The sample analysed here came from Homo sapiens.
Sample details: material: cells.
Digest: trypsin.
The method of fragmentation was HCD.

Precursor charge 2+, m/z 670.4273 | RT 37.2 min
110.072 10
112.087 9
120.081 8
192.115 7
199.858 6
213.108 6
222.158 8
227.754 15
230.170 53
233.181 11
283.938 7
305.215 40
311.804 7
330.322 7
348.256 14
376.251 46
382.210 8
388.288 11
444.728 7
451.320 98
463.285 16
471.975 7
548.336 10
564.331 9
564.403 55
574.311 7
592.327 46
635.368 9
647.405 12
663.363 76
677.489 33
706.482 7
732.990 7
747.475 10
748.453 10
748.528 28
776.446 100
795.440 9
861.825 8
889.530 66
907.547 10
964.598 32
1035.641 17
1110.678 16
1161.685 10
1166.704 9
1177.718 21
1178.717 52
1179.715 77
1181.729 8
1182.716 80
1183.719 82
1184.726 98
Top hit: [+304.2071]-ASEALLK[+304.2071]
Conf.: 0.99
Mods: a TMTpro tag on the N-terminus and a TMTpro tag on K7; Theoretical neutral mass: 1338.8368 Da; Mass error: +2.4 ppm; Cleavages seen: 6 of 6; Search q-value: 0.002; Source protein: Histone-lysine N-methyltransferase 2D (KMT2D, O14686); Residues: 4547-4553; Organism: Homo sapiens; Neutral mass: 1338.840 Da
Assignments: 451.32 y_1, 564.40 y_2, 677.49 y_3, 748.53 y_4, 964.60 y_6, 376.25 b_1, 463.29 b_2, 592.33 b_3, 663.36 b_4, 776.45 b_5, 889.53 b_6, 574.31 b_3-H2O, 348.26 a_1, 564.33 a_3, 635.37 a_4, 748.45 a_5, 305.22 whole tag